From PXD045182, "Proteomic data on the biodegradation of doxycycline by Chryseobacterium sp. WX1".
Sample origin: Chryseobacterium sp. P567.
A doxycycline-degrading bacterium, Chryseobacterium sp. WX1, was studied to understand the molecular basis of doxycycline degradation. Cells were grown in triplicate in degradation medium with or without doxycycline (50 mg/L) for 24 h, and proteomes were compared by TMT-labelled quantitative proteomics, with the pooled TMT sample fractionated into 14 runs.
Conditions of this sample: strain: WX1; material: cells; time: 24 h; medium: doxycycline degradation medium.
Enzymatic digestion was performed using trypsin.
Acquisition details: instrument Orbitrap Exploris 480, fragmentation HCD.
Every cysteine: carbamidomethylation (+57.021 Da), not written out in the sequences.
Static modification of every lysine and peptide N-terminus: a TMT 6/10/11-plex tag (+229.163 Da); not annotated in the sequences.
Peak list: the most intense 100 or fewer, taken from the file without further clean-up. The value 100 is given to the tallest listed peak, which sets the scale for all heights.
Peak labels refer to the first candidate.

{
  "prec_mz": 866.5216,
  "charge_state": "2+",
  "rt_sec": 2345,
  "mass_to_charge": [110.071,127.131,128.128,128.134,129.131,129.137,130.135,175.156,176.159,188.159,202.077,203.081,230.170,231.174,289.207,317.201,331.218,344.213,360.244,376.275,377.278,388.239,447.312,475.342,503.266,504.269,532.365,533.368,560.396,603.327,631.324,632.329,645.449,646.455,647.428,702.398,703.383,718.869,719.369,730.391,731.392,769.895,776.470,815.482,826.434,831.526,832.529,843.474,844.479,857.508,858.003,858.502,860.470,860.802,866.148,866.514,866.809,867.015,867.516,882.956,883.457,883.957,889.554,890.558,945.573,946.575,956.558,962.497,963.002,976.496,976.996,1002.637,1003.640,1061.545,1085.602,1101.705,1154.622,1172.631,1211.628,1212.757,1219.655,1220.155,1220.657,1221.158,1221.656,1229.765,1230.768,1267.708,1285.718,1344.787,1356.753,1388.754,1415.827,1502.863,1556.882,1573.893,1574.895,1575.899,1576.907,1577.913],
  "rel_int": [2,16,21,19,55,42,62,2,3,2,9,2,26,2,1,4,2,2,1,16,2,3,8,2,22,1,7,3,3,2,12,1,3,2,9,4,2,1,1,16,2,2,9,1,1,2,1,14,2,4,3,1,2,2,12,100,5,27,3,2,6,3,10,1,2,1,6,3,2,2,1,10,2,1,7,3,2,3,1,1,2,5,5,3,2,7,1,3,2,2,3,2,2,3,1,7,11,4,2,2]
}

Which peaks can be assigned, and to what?
reporter (127.131) | reporter (128.128) | reporter (128.134) | reporter (129.131) | reporter (129.137) | reporter (130.135) | intact tag (230.170) | intact tag 13C (231.174) | a1 (289.207) | b1 (317.201) | a2 (360.244) | y1 (376.275) | y1 13C (377.278) | b2 (388.239) | y2 (447.312) | b3 (503.266) | b3 13C (504.269) | y3 (560.396) | a4 (603.327) | b4 (631.324) | b4 13C (632.329) | y4 (647.428) | a5 (702.398) | b5 (730.391) | b5 13C (731.392) | y5 (776.470) | a6 (815.482) | b6 (843.474) | b6 13C (844.479) | precursor-H2O²⁺ (857.508) | precursor-H2O²⁺ 13C (858.003) | precursor-H2O²⁺ 13C2 (858.502) | precursor²⁺ (866.514) | precursor²⁺ 13C (867.015) | precursor²⁺ 13C2 (867.516) | y6 (889.554) | y6 13C (890.558) | b7 (956.558) | y7 (1002.637) | y7 13C (1003.640) | b8 (1085.602) | y8 (1101.705) | b9-H2O (1154.622) | b9 (1172.631) | y9 (1229.765) | y9 13C (1230.768) | b10-H2O (1267.708) | b10 (1285.718) | y10 (1344.787) | b11 (1356.753) | y11 (1415.827)

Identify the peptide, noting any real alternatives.
SADQVIIESLAK (confidence 0.90)

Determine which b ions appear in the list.
b1, b2, b3, b4, b5, b6, b7, b8, b9, b10 and b11.

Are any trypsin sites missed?
There are none.

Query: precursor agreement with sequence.
Compared with the calculated m/z (866.5165), the error amounts to +5.9 ppm.

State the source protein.
DNA-directed RNA polymerase subunit beta' (rpoC, A0A411DI51, Chryseobacterium indologenes), residues 866 to 877.